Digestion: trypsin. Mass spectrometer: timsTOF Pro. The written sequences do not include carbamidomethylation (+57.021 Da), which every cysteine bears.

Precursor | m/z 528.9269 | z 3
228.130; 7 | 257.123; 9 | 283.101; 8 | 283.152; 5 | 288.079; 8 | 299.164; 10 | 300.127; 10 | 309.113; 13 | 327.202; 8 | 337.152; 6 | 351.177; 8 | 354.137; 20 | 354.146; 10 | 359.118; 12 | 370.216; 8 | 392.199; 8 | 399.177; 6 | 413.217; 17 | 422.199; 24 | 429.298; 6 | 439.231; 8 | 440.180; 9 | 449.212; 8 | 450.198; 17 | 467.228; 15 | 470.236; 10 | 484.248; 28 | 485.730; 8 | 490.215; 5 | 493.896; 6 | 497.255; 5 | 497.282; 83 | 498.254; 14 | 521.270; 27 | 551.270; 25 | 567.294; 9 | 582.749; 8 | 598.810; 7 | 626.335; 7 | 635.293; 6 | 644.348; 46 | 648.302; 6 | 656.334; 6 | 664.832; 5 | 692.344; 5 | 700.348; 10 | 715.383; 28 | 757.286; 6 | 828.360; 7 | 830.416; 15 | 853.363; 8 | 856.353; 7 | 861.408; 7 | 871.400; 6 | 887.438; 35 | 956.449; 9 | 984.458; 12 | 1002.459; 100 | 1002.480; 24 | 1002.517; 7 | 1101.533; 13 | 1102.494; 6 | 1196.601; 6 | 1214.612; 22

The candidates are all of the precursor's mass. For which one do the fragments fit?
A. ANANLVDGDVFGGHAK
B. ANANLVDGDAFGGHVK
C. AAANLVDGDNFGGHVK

ANANLVDGDAFGGHVK, option B.

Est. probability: 99%
Matched peaks: {"y10": 1002.459, "y5": 497.282, "y6": 644.348, "y9": 887.438, "b5": 484.248, "y7": 715.383, "y11(2+)": 551.270, "y12": 1214.612, "b4-NH3": 354.137, "b5-NH3": 467.228, "y8": 830.416, "y11": 1101.533, "internal DGDA": 359.118, "y10-H2O": 984.458, "internal NAN": 300.127, "y14(2+)": 700.348, "b3": 257.123, "internal NLV": 327.202, "internal GGHV": 351.177, "b9-NH3": 853.363, "y12-H2O(2+)": 598.810, "y12-H2O": 1196.601, "internal FGGH": 399.177, "y13(2+)": 664.832}